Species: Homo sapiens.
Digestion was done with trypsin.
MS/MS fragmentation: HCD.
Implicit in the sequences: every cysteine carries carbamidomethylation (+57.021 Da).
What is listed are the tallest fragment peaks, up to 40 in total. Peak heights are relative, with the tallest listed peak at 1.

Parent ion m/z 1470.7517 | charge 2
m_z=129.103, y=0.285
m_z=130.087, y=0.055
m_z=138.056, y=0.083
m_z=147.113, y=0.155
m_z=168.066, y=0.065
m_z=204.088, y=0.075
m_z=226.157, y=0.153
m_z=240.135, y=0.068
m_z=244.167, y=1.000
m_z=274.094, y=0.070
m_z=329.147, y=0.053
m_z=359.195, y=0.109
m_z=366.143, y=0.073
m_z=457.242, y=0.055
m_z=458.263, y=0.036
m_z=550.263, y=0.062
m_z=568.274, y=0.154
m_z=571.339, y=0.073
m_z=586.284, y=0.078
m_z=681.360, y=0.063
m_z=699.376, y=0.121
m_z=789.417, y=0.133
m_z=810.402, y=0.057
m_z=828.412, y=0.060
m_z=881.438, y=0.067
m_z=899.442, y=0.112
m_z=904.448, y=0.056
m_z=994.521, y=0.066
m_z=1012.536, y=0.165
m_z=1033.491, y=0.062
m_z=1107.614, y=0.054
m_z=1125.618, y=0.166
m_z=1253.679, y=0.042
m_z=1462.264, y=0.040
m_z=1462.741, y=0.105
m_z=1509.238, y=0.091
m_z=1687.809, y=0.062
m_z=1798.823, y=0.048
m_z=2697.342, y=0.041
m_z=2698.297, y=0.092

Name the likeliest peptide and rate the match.
1) EAQKELEALIQNLDNVVEDSMLVDPK (99%)

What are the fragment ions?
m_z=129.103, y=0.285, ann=y1-H2O+
m_z=130.087, y=0.055, ann=y1-NH3+
m_z=138.056, y=0.083, ann=none
m_z=147.113, y=0.155, ann=y1+
m_z=168.066, y=0.065, ann=none
m_z=204.088, y=0.075, ann=none
m_z=226.157, y=0.153, ann=y2-H2O+
m_z=240.135, y=0.068, ann=none
m_z=244.167, y=1.000, ann=y2+
m_z=274.094, y=0.070, ann=none
m_z=329.147, y=0.053, ann=b3+
m_z=359.195, y=0.109, ann=y3+
m_z=366.143, y=0.073, ann=none
m_z=457.242, y=0.055, ann=b4+
m_z=458.263, y=0.036, ann=y4+
m_z=550.263, y=0.062, ann=none
m_z=568.274, y=0.154, ann=b5-H2O+
m_z=571.339, y=0.073, ann=none
m_z=586.284, y=0.078, ann=b5+
m_z=681.360, y=0.063, ann=b6-H2O+
m_z=699.376, y=0.121, ann=b6+
m_z=789.417, y=0.133, ann=y7+
m_z=810.402, y=0.057, ann=b7-H2O+
m_z=828.412, y=0.060, ann=b7+
m_z=881.438, y=0.067, ann=b8-H2O+
m_z=899.442, y=0.112, ann=b8+
m_z=904.448, y=0.056, ann=y8+
m_z=994.521, y=0.066, ann=b9-H2O+
m_z=1012.536, y=0.165, ann=b9+
m_z=1033.491, y=0.062, ann=y9+
m_z=1107.614, y=0.054, ann=b10-H2O+
m_z=1125.618, y=0.166, ann=b10+
m_z=1253.679, y=0.042, ann=b11+
m_z=1462.264, y=0.040, ann=none
m_z=1462.741, y=0.105, ann=none
m_z=1509.238, y=0.091, ann=none
m_z=1687.809, y=0.062, ann=none
m_z=1798.823, y=0.048, ann=none
m_z=2697.342, y=0.041, ann=b24+
m_z=2698.297, y=0.092, ann=none

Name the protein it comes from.
Vigilin (HDLBP, Q00341), residues 785 to 810.

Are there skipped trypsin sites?
Number missed: 1, directly after K4.